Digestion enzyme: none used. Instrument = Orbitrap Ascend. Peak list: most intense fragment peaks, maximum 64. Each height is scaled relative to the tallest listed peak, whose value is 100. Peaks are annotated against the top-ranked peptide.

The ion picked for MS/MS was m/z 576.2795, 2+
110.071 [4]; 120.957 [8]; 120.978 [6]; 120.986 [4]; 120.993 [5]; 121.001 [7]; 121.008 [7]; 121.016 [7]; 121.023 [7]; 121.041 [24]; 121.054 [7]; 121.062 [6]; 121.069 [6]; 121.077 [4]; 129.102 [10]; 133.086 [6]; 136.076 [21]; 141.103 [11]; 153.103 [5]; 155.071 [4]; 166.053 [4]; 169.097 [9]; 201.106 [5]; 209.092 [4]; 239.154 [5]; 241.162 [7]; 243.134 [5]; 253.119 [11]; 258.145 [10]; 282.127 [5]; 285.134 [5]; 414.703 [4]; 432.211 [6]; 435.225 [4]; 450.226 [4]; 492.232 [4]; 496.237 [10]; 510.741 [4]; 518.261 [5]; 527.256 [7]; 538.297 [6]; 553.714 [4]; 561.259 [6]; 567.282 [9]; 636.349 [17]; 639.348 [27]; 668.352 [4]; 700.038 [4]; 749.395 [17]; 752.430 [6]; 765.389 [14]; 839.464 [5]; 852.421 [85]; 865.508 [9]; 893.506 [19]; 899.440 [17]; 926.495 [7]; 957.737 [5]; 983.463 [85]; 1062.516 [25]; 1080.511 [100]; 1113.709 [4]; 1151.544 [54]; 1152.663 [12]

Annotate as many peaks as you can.
y2 (253.119) | y6 (636.349) | y7 (765.389) | y8 (852.421) | y9 (983.463) | y9^2 (492.232) | y10 (1080.511) | b2 (169.097) | b9 (899.440) | b9^2 (450.226) | b10 (1062.516) | b3-18 (282.127) | a2 (141.103) | p-18^2 (567.282) | imm. Y (136.076)

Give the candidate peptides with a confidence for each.
APMSEGRGLYA
Reliability: 99%

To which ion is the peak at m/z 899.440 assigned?
m/z 899.440 = b9; the first 9 residues (APMSEGRGL), charge 1+.

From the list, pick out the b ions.
b2, b9 and b10.